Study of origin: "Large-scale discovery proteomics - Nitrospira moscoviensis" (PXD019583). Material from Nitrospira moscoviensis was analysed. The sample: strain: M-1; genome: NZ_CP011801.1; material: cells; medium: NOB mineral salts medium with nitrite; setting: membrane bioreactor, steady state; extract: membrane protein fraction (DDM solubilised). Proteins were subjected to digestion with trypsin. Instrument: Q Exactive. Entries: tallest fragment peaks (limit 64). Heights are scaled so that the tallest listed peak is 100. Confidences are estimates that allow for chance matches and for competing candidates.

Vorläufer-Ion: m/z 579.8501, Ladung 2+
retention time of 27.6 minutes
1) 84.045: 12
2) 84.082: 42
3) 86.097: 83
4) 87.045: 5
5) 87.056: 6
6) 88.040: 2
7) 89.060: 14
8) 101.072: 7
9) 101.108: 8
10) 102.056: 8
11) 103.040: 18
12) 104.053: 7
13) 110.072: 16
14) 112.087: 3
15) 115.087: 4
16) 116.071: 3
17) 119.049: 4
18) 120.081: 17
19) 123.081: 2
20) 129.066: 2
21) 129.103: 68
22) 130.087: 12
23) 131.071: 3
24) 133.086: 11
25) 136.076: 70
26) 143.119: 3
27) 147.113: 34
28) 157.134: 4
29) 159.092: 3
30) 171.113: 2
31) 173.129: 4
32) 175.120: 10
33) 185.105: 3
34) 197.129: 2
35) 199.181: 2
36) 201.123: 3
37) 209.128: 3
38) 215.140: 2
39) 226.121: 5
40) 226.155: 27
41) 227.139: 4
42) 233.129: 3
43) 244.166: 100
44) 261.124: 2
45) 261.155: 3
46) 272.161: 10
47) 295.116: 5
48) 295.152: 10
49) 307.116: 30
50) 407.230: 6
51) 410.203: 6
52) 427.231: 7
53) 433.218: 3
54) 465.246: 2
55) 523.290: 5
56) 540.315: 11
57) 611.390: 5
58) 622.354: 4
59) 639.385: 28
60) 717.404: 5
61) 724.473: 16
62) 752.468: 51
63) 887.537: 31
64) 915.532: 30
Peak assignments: 147.113 y1 +K, 244.166 y2 +P, 407.230 y3 +Y, 185.105 b1 +[+27.9949]-R, 427.231 b3 +IE, 540.315 b4 +I, 639.385 b5 +V, 752.468 b6 +L, 915.532 b7 +Y, 129.103 y1-H2O, 130.087 y1-NH3, 226.155 y2-H2O, 227.139 y2-NH3, 410.203 b3-NH3, 523.290 b4-NH3, 622.354 b5-NH3, 611.390 a5, 724.473 a6, 887.537 a7, 233.129 int(YP-CO), 261.124 int(YP), 84.045 imm(E-H2O), 84.082 imm(K-NH3), 86.097 imm(L/I), 101.108 imm(K), 102.056 imm(E), 112.087 imm(R-NH3), 136.076 imm(Y)
Ranked matches:
1. [+27.9949]-RIEIVLYPK 80%